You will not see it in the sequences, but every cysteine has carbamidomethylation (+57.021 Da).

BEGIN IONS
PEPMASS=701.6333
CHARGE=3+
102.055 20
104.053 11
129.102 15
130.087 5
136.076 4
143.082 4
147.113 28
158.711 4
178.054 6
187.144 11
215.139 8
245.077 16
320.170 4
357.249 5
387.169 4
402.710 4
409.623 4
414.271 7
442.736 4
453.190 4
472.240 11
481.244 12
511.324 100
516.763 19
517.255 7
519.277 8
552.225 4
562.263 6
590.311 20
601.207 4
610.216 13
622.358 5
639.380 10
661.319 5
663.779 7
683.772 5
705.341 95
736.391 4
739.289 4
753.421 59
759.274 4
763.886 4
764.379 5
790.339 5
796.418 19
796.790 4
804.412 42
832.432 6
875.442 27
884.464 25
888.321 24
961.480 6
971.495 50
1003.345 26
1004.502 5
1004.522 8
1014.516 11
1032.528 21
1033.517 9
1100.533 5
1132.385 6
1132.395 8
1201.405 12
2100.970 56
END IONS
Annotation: y1 +K at 147.113, y3 +PI at 357.249, y4 +G at 414.271, y5 +P at 511.324, y6 +Q at 639.380, y7 +N at 753.421, y8 +M at 884.464, y8^2+ at 442.736, y9 +S at 971.495, y10 +E at 1100.533, b2 +YR at 320.170, b6 at 759.274, b7 +E at 888.321, b8 +D at 1003.345, b9 +E at 1132.395, b10^2+ +S at 610.216, b13^2+ +MNQ at 796.790, y1-H2O at 129.102, y1-NH3 at 130.087, y6-NH3 at 622.358, y7-NH3 at 736.391, b4-H3PO4 at 517.255, b7-H3PO4 at 790.339, b8-H3PO4^2+ at 453.190, b10-H2O at 1201.405, b10-H2O^2+ at 601.207, b12-H3PO4^2+ at 683.772, internal-ED at 245.077, immonium E at 102.055, immonium M at 104.053, immonium Y at 136.076
Candidate: YRS[+79.9663]QSGEDESMNQPGPIK [fair, 80%]; alternatively YRSQS[+79.9663]GEDESMNQPGPIK [speculative, 20%]
The site of the modification is ambiguous.
Source protein: Peroxisomal ATPase PEX1 (PEX1, O43933)
Position in protein: 1207-1224
Organism: Homo sapiens
Precursor neutral mass: 2101.878 Da

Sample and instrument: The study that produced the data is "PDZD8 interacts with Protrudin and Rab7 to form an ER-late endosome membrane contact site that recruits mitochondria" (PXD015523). The material is from Homo sapiens. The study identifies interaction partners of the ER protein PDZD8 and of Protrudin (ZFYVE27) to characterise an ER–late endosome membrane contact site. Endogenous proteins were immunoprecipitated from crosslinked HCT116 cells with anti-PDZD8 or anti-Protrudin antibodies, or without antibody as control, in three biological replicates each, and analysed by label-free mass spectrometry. Sample details: strain: HCT116; material: cells; treatment: DSP crosslinking; extract: immunoprecipitation, on-bead tryptic digest. Digestion: trypsin. Mass spectrometer: Q Exactive Plus. Fragments with a clear isotope pattern were recalculated as singly charged ions.